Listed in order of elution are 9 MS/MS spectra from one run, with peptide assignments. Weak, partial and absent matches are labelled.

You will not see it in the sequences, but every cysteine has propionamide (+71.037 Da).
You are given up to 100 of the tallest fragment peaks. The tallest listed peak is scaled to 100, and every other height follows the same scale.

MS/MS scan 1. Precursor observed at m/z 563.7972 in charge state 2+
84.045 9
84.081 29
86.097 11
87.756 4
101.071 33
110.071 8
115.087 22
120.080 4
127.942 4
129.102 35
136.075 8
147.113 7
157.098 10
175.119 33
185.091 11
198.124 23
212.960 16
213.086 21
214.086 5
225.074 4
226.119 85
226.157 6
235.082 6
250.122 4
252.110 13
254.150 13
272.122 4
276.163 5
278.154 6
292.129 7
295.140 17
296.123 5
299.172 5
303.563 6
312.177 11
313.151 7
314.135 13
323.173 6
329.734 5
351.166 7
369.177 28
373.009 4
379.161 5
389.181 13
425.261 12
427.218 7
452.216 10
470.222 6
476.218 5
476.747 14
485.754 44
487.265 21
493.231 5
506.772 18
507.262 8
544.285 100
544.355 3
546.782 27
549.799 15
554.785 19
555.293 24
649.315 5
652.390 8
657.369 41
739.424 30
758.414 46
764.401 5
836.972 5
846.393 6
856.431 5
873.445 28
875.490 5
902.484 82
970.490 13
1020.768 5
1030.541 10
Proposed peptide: [+27.9949]-KPDTLGPNTR
Certainty: 55%
Alternative assignments: K[+27.9949]PDTLGPNTR [35%]
The peaks do not settle the modification site.
Annotation (first sequence):
| m/z | ion |
|---|---|
| 175.12 | y1 |
| 276.16 | y2 |
| 487.27 | y4 |
| 544.29 | y5 |
| 657.37 | y6 |
| 758.41 | y7 |
| 873.45 | y8 |
| 970.49 | y9 |
| 485.75 | y9^2+ |
| 157.10 | b1 |
| 254.15 | b2 |
| 369.18 | b3 |
| 470.22 | b4 |
| 476.75 | b9^2+ |
| 856.43 | y8-17 |
| 351.17 | b3-18 |
| 452.22 | b4-18 |
| 129.10 | a1 |
| 226.16 | a2 |
| 554.79 | p-18^2+ |
| 555.29 | p-17^2+ |
| 185.09 | internal PD-28 |
| 213.09 | internal PD |
| 295.14 | internal PNT-18 |
| 296.12 | internal PDT-18 |
| 313.15 | internal PNT |
| 314.14 | internal PDT |
| 427.22 | internal PDTL |
| 84.08 | immonium K-17 |
| 86.10 | immonium L/I |

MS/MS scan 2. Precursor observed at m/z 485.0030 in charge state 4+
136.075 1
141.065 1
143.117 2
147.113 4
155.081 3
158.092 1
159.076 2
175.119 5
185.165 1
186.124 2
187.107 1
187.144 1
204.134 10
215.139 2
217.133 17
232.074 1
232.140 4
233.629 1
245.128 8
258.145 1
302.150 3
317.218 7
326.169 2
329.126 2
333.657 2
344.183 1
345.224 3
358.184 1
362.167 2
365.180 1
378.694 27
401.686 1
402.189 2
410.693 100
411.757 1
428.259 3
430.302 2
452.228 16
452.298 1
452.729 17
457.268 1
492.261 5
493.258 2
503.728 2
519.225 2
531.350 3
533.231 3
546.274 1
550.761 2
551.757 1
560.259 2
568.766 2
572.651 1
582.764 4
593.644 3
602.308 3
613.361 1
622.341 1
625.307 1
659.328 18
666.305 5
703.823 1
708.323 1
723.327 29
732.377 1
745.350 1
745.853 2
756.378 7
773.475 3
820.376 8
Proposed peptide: GTNDM[+15.9949]KHQHVIETLIGK
Certainty: 70%
Annotation:
| m/z | ion |
|---|---|
| 147.11 | y1 |
| 204.13 | y2 |
| 317.22 | y3 |
| 430.30 | y4 |
| 531.35 | y5 |
| 773.48 | y7 |
| 593.64 | y15^3+ |
| 159.08 | b2 |
| 533.23 | b9^2+ |
| 582.76 | b10^2+ |
| 703.82 | b12^2+ |
| 186.12 | y2-18 |
| 187.11 | y2-17 |
| 428.26 | y8-17^2+ |
| 141.07 | b2-18 |
| 745.35 | b13-18^2+ |
| 745.85 | b13-18^2+ isotope |

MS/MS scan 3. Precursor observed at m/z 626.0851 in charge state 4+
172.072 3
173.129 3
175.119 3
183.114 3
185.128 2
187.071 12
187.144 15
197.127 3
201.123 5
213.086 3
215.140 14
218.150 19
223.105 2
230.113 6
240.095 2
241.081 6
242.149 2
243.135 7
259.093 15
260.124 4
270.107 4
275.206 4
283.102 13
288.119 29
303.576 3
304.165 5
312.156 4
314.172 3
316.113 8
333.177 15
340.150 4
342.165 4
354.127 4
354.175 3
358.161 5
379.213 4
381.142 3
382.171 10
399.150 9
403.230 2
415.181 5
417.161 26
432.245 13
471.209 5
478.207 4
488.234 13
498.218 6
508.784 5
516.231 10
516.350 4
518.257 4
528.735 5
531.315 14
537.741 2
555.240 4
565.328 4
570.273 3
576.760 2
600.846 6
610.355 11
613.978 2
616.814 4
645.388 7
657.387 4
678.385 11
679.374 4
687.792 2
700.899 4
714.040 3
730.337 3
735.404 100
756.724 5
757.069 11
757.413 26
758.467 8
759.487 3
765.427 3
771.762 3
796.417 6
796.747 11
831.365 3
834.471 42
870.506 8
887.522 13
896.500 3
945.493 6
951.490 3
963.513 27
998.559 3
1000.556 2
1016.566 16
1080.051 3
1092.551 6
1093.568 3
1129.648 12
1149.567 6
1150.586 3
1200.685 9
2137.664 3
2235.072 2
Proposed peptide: ITQEKDQQESLALEELELQKK as its M+1 isotope
Certainty: 90%
Source protein: Golgin A4 (GOLGA4, A0A3Q1N365); Position in protein: 573-593; Stretches of unproven order: Q3-Q8, E15-L16, L18-Q19
Annotation:
| m/z | ion |
|---|---|
| 275.21 | y2 |
| 516.35 | y4 |
| 645.39 | y5 |
| 887.52 | y7 |
| 1016.57 | y8 |
| 508.78 | y8^2+ |
| 1129.65 | y9 |
| 565.33 | y9^2+ |
| 1200.69 | y10 |
| 600.85 | y10^2+ |
| 657.39 | y11^2+ |
| 700.90 | y12^2+ |
| 765.43 | y13^2+ |
| 796.42 | y20^3+ |
| 215.14 | b2 |
| 998.56 | y8-18 |
| 197.13 | b2-18 |
| 187.14 | a2 |
| 796.75 | y20^3+ isotope |

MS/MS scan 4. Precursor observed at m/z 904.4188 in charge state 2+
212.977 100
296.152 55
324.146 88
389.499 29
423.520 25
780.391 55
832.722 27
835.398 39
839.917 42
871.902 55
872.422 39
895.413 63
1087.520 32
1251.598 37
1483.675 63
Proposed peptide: HWDFNIVDKDTSSSR as its M+1 isotope
Certainty: 70%
Alternative assignments: HWDFN[+0.9840]IVDKDTSSSR [15%]
Either deamidation, or the instrument picked a heavier isotope.
Annotation (first sequence):
| m/z | ion |
|---|---|
| 780.39 | y7 |
| 895.41 | y8 |
| 835.40 | y14^2+ |
| 324.15 | b2 |
| 296.15 | a2 |

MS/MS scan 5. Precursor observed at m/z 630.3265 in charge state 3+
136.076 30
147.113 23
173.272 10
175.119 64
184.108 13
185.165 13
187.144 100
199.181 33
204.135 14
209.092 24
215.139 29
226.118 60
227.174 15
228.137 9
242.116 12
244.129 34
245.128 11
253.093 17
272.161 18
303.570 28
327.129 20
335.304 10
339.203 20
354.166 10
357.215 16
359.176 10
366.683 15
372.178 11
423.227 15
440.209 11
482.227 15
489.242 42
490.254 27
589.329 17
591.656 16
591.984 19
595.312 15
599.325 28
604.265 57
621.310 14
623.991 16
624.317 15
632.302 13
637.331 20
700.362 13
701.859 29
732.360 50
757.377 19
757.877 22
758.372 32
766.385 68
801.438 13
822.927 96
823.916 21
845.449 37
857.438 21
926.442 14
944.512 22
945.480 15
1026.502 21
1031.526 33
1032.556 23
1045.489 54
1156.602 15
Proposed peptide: DKLEEELSVLKDQADR as its M+1 isotope
Certainty: 99%
Source protein: Golgin A4 (GOLGA4, A0A3Q1N365); Position in protein: 749-764; Stretches of unproven order: D1-K2, E6-L7, Q13-D15
Annotation:
| m/z | ion |
|---|---|
| 175.12 | y1 |
| 489.24 | y4 |
| 245.13 | y4^2+ |
| 604.27 | y5 |
| 732.36 | y6 |
| 366.68 | y6^2+ |
| 845.45 | y7 |
| 423.23 | y7^2+ |
| 944.51 | y8 |
| 637.33 | y11^2+ |
| 701.86 | y12^2+ |
| 766.39 | y13^2+ |
| 822.93 | y14^2+ |
| 244.13 | b2 |
| 357.22 | b3 |
| 857.44 | b7 |
| 1156.60 | b10 |
| 700.36 | b12^2+ |
| 757.38 | y13-18^2+ |
| 757.88 | y13-17^2+ |
| 226.12 | b2-18 |
| 339.20 | b3-18 |
| 926.44 | b8-18 |
| 1026.50 | b9-17 |
| 623.99 | p-18^3+ |
| 624.32 | p-17^3+ |
| 354.17 | internal LEE-18 |
| 372.18 | internal LEE |
| 758.37 | y13-17^2+ isotope |

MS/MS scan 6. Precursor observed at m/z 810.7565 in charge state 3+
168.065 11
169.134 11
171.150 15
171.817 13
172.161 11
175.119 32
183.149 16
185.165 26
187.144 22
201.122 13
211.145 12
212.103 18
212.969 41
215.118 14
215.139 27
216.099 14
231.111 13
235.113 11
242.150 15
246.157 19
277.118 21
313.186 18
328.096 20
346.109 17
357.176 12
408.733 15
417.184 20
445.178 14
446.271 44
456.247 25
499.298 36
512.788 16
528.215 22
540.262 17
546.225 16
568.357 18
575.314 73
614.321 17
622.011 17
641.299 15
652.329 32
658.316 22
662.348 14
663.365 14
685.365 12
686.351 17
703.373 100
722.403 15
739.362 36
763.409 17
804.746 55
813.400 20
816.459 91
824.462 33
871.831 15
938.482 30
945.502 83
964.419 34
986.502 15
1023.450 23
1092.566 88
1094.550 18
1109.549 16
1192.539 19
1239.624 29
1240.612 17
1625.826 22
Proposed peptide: QSM[+15.9949]VTLKPSTTFFELQESIAR as its M+1 isotope
Certainty: 99%
Source protein: Deubiquitinating protein VCPIP1 (VCPIP1, E1BCH9); Position in protein: 787-807; Stretches of unproven order: Q1-S2, M3-K7, P8-T11, S18-I19
Annotation:
| m/z | ion |
|---|---|
| 175.12 | y1 |
| 246.16 | y2 |
| 446.27 | y4 |
| 575.31 | y5 |
| 703.37 | y6 |
| 816.46 | y7 |
| 408.73 | y7^2+ |
| 945.50 | y8 |
| 1092.57 | y9 |
| 1239.62 | y10 |
| 1625.83 | y14 |
| 813.40 | y14^2+ |
| 216.10 | b2 |
| 685.37 | y6-18 |
| 686.35 | y6-17 |
| 346.11 | b3-17 |
| 445.18 | b4-17 |
| 546.23 | b5-17 |
| 658.32 | b6-18 |
| 804.75 | p-17^3+ |
| 187.14 | internal TL-28 |
| 201.12 | internal VT |
| 215.14 | internal TL |
| 242.15 | internal LQ |
| 277.12 | internal FE |
| 313.19 | internal KPS |

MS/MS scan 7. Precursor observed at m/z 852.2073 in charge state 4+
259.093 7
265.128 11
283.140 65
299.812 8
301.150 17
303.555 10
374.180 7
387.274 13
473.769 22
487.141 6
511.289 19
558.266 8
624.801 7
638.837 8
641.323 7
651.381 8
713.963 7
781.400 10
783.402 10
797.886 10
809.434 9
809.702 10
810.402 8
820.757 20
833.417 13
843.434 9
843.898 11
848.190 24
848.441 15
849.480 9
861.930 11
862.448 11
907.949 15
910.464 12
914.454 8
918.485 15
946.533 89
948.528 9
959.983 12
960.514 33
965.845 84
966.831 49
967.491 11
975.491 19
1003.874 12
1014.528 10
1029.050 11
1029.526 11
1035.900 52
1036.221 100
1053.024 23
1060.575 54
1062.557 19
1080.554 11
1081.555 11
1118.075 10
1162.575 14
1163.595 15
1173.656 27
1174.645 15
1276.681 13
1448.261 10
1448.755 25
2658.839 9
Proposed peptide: N[+0.9840]GKPLPGSLQSLRPDEEVGEKLNPSFLDLVR
Certainty: 85%
Source protein: Solute carrier family 22 member 2 (SLC22A2, E1BHW6); Position in protein: 304-334; Stretches of unproven order: N1-K3, P4-L5, P6-S11, L12-E17, G19-E20, S25-D28, L29-R31
Annotation:
| m/z | ion |
|---|---|
| 387.27 | y3 |
| 849.48 | y7 |
| 946.53 | y8 |
| 473.77 | y8^2+ |
| 1060.58 | y9 |
| 1173.66 | y10 |
| 651.38 | y11^2+ |
| 1448.26 | y26^2+ |
| 965.85 | y26^3+ |
| 1035.90 | y28^3+ |
| 301.15 | b3 |
| 511.29 | b5 |
| 1080.55 | b11 |
| 910.46 | b17^2+ |
| 959.98 | b18^2+ |
| 1053.02 | b20^2+ |
| 820.76 | b23^3+ |
| 283.14 | b3-18 |
| 848.44 | b9-17 |
| 1062.56 | b11-18 |
| 259.09 | internal EE |
| 1081.56 | b11 isotope |
| 1448.76 | y26^2+ isotope |

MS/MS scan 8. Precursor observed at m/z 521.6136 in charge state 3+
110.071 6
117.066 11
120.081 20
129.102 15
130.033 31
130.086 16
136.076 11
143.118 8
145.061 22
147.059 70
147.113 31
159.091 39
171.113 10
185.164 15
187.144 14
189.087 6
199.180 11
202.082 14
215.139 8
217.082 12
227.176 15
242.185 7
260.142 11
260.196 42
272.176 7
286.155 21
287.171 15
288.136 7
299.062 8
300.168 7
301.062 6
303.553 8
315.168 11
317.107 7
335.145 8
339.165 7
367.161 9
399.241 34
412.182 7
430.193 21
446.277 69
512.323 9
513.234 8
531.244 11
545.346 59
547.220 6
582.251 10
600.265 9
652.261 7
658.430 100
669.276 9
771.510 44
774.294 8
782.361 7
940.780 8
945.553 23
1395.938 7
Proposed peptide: SGGLDTSCILVWLK
Certainty: 99%
Source protein: Argininosuccinate synthase (ASS1, P14568); Position in protein: 12-25; Stretches of unproven order: S1-G2
Annotation:
| m/z | ion |
|---|---|
| 147.11 | y1 |
| 260.20 | y2 |
| 446.28 | y3 |
| 545.35 | y4 |
| 658.43 | y5 |
| 771.51 | y6 |
| 945.55 | y7 |
| 145.06 | b2 |
| 202.08 | b3 |
| 315.17 | b4 |
| 430.19 | b5 |
| 531.24 | b6 |
| 129.10 | y1-18 |
| 130.09 | y1-17 |
| 242.19 | y2-18 |
| 412.18 | b5-18 |
| 513.23 | b6-18 |
| 600.27 | b7-18 |
| 117.07 | a2 |
| 287.17 | a4 |
| 143.12 | internal GL-28 |
| 171.11 | internal GL |
| 189.09 | internal TS |
| 199.18 | internal IL-28 |
| 217.08 | internal DT |
| 227.18 | internal IL |
| 260.14 | internal CI-28 |
| 286.16 | internal VW |
| 288.14 | internal CI |
| 399.24 | internal LVW |
| 512.32 | internal ILVW |
| 159.09 | immonium W |

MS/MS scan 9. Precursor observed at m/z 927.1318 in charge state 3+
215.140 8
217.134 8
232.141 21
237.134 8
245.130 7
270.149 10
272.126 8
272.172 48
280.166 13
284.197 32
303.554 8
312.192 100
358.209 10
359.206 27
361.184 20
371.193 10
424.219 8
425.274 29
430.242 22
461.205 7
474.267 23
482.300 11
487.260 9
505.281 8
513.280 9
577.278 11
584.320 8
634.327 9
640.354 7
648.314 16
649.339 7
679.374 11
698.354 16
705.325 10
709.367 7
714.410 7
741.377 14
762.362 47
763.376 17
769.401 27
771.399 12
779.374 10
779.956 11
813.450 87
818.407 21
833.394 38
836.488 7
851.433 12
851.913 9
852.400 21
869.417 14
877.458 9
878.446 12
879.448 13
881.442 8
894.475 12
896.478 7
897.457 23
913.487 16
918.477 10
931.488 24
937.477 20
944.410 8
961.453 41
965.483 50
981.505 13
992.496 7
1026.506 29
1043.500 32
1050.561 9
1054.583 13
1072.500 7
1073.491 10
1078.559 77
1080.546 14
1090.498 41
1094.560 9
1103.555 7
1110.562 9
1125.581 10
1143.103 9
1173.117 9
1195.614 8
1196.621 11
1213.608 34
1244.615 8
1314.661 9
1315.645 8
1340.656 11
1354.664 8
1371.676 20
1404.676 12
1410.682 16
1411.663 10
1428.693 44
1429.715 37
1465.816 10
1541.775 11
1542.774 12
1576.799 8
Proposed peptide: FPFIEW[+31.9898]IIPSLGSGLEQANAM[+15.9949]ASPR
Certainty: 90%
Stretches of unproven order: F1-P2, F3-I4, P9-L11, G12-G14, P24-R25
Annotation:
| m/z | ion |
|---|---|
| 272.17 | y2 |
| 359.21 | y3 |
| 430.24 | y4 |
| 577.28 | y5 |
| 648.31 | y6 |
| 762.36 | y7 |
| 833.39 | y8 |
| 961.45 | y9 |
| 1090.50 | y10 |
| 1404.68 | y14 |
| 245.13 | b2 |
| 505.28 | b4 |
| 634.33 | b5 |
| 852.40 | b6 |
| 965.48 | b7 |
| 1078.56 | b8 |
| 1576.80 | b14 |
| 513.28 | y5-64 |
| 584.32 | y6-64 |
| 769.40 | y8-64 |
| 897.46 | y9-64 |
| 1072.50 | y10-18 |
| 1340.66 | y14-64 |
| 217.13 | a2 |
| 371.19 | internal LEQ |
| 461.21 | internal IEW[+31.9898] |
| 487.26 | internal PFIE |
| 705.33 | internal PFIEW[+31.9898] |
| 818.41 | internal PFIEW[+31.9898]I |

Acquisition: Sample: Bos taurus. Recorded for this sample: strain: German Holstein; material: kidney cortex and medulla; medium: total mixed ration, 15% crude protein. Cleavage enzyme: trypsin. Data acquired on Q Exactive HF.